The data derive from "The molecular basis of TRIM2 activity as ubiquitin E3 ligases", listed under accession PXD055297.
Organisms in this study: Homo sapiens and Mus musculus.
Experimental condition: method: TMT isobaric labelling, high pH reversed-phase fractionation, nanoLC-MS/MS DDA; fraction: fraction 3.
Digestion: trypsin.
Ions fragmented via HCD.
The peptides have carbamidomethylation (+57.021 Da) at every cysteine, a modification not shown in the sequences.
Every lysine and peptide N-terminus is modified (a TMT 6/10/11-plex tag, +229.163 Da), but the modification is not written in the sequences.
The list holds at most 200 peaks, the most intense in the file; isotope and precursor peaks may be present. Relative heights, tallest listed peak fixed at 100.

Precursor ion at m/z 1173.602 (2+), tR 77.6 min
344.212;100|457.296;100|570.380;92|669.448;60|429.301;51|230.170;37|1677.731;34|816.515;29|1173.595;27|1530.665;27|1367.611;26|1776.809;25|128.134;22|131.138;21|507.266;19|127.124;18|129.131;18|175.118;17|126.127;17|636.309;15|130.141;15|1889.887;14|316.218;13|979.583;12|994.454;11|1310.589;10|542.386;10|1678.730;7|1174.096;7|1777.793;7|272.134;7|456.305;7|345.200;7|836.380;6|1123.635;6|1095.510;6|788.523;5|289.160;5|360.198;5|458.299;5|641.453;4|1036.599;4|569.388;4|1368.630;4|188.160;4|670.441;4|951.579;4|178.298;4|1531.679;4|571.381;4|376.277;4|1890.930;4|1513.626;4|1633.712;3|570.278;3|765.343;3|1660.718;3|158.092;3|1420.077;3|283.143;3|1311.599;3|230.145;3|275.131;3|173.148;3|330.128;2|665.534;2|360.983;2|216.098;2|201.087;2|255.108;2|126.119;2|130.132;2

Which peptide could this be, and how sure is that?
NIIVFYGSQTGTAEEFANR [99%]

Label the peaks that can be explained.
y1 (175.118), y2 (289.160), y3 (360.198), y4 (507.266), y5 (636.309), y6 (765.343), y7 (836.380), y9 (994.454), y10 (1095.510), y12 (1310.589), y13 (1367.611), y14 (1530.665), y15 (1677.731), y16 (1776.809), y17 (1889.887), b1 (344.212), b2 (457.296), b3 (570.380), b4 (669.448), b5 (816.515), b6 (979.583), b7 (1036.599), b8 (1123.635), y1-NH3 (158.092), y2-NH3 (272.134), y15-NH3 (1660.718), a1 (316.218), a2 (429.301), a3 (542.386), a4 (641.453), a5 (788.523), a6 (951.579), precursor(2+) (1173.595), int(AE) (201.087), int(SQ) (216.098), int(AEE) (330.128), whole tag (230.170), reporter (126.119), reporter (126.127), reporter (127.124), reporter (128.134), reporter (129.131), reporter (130.132), reporter (130.141), reporter (131.138), b2 isotope (458.299), b3 isotope (571.381), precursor(2+) isotope (1174.096), y12 isotope (1311.599), y14 isotope (1531.679), y15 isotope (1678.730)

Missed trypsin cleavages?
Count: 0.

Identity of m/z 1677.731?
The ion y15 gives the peak at m/z 1677.731; it corresponds to the last 15 residues (FYGSQTGTAEEFANR), charge 1+.

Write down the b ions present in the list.
b1, b2, b3, b4, b5, b6, b7 and b8.